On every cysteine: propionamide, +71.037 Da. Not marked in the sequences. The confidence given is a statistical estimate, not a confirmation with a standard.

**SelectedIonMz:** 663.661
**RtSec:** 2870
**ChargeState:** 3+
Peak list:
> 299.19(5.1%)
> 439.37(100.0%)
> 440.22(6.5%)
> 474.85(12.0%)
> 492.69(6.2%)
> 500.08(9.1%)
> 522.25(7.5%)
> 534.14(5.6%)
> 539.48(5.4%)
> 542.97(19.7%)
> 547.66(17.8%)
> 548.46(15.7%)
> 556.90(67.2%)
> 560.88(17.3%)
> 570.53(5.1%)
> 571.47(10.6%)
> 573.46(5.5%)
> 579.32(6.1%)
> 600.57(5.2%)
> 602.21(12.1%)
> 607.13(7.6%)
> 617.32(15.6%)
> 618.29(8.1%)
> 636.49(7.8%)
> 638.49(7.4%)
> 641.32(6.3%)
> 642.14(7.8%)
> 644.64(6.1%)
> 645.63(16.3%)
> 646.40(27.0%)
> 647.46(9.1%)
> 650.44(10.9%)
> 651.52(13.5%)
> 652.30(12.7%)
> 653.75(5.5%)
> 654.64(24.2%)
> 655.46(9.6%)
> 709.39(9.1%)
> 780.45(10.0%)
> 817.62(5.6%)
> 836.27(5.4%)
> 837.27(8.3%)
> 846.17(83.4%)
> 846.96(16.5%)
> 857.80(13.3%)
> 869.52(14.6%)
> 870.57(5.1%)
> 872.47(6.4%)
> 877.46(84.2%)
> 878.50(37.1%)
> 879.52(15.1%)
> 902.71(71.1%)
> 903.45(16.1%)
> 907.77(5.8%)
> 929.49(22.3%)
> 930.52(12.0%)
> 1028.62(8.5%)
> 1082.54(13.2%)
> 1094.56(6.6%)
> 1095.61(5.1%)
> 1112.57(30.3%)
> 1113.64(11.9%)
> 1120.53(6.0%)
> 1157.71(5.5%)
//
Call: GQIGDRELN(+0.98)GAPYDDLVR, 98%
Elemental formula: C84H133N25O31 | Matched intensity: 58% | Backbone bonds with an ion: 9 of 17 | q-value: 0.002 | Order not fixed by the main ion series: G1-Q2, D5-L8, D14-R18
Peak identities:
b3	299.19
y7²⁺	439.37
y8²⁺	474.85
b9²⁺	492.69
b11²⁺	556.90
y10²⁺	560.88
y16³⁺	602.21
y5	617.32
y5 13C	618.29
y6	780.45
y14²⁺	817.62
y15²⁺	846.17
b8	869.52
b8 13C	870.57
y7	877.46
y7 13C	878.50
y16²⁺	902.71
b11-H2O	1094.56
b11-H2O 13C	1095.61
b11	1112.57
b11 13C	1113.64
y10	1120.53

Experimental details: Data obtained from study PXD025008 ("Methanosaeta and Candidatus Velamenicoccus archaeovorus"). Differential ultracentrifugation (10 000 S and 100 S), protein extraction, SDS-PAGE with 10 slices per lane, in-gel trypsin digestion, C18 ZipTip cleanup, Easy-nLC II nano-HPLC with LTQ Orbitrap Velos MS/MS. Recorded for this sample: run type: fraction series; organism: Methanosaeta and Candidatus Velamenicoccus archaeovorus (enrichment culture); material: cells; medium: methanogenic medium with limonene as carbon source; extract: 10 000 S pellet (10kS cells); fraction: gel slice 02. Proteins were digested with trypsin. Tandem mass spectra were obtained on LTQ Orbitrap Velos by means of CID fragmentation. Fragments were measured at unit resolution, so match them within 0.5 m/z.